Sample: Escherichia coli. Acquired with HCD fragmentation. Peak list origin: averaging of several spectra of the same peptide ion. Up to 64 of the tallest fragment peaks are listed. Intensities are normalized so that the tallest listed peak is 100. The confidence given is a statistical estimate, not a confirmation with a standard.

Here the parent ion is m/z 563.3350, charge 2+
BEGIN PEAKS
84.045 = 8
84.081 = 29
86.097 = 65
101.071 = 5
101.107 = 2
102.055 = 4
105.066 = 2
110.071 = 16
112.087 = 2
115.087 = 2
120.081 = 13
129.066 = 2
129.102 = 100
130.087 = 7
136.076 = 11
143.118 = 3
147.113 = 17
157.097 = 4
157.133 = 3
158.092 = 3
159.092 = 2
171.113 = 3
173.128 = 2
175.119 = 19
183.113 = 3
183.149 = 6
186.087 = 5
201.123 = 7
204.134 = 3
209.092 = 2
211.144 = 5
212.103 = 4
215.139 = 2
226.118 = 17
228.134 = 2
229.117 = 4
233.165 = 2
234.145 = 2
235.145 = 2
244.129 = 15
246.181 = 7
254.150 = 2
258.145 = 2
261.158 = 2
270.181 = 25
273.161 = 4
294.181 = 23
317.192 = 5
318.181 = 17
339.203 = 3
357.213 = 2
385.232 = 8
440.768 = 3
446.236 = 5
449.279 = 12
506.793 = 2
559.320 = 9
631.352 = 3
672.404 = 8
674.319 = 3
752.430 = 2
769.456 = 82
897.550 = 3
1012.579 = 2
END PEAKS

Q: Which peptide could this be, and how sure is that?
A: LDKPLLEAAR
Confidence in the match: secure, 99%

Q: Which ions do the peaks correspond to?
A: 84.045 (imm E-H2O); 84.081 (imm K-NH3); 86.097 (imm L/I); 101.107 (imm K); 102.055 (imm E); 112.087 (imm R-NH3); 158.092 (y(1)-NH3); 175.119 (y(1)); 201.123 (a(2)); 229.117 (b(2)); 317.192 (y(3)); 339.203 (b(3)-H2O); 357.213 (b(3)); 385.232 (y(7)(2+)); 446.236 (y(4)); 449.279 (y(8)(2+)); 506.793 (y(9)(2+)); 559.320 (y(5)); 672.404 (y(6)); 752.430 (y(7)-NH3); 769.456 (y(7)); 897.550 (y(8)); 1012.579 (y(9))

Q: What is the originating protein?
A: Spermidine/putrescine transport system permease protein PotB (potB, P0AFK4), residues 166 to 175.

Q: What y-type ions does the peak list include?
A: y1, y3, y4, y5, y6, y7, y8 and y9.